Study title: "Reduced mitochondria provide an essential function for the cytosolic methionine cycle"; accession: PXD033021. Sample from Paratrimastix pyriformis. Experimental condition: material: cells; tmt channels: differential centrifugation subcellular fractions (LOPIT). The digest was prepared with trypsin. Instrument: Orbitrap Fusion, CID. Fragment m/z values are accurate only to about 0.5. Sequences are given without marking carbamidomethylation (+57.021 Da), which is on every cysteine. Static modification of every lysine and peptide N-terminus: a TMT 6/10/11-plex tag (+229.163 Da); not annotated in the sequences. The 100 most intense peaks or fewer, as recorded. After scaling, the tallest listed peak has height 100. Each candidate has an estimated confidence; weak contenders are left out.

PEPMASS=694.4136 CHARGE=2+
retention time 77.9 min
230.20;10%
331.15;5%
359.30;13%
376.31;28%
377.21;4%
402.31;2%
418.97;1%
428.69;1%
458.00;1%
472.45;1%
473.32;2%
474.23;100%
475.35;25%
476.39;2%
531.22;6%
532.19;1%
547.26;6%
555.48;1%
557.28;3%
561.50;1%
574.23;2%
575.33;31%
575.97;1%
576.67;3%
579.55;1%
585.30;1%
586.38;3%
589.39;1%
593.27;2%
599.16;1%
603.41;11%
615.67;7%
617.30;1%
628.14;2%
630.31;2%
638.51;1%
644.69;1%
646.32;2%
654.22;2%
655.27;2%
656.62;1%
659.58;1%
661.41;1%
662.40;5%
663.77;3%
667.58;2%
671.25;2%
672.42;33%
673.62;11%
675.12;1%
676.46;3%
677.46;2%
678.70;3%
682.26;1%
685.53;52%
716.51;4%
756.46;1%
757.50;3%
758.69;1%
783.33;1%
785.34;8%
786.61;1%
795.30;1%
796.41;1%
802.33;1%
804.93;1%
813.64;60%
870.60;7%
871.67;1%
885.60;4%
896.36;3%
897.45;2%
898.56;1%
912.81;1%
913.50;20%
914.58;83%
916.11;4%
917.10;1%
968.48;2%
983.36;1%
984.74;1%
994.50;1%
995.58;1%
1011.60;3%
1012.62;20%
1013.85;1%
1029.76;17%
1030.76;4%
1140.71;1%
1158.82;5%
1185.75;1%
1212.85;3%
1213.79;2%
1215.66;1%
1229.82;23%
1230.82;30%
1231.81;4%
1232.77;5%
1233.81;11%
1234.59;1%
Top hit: EDTPLQVK
Est. probability: 99%
Formula: C56[13C]8H108N12[15N]2O19; Precursor mass error: +0.2 ppm; Explained intensity: 72%; Bond coverage: 7 of 7; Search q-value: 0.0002; Observed mass: 1386.813 Da
Fragment ions: a1 331.15; b1 or y1-NH3 359.30; y1 376.31; y1 isotope 377.21; b2 474.23; y2 475.35; y2 isotope 476.39; a3 547.26; b3-H2O 557.28; b3 575.33; y3-NH3 586.38; y3 603.41; b4 672.42; p-H2O++ 685.53; y4 716.51; a5 757.50; b5 785.34; y5 813.64; a6 885.60; b6 913.50; y6 914.58; y7-H2O 1011.60; b7 1012.62; y7 1029.76; y7 isotope 1030.76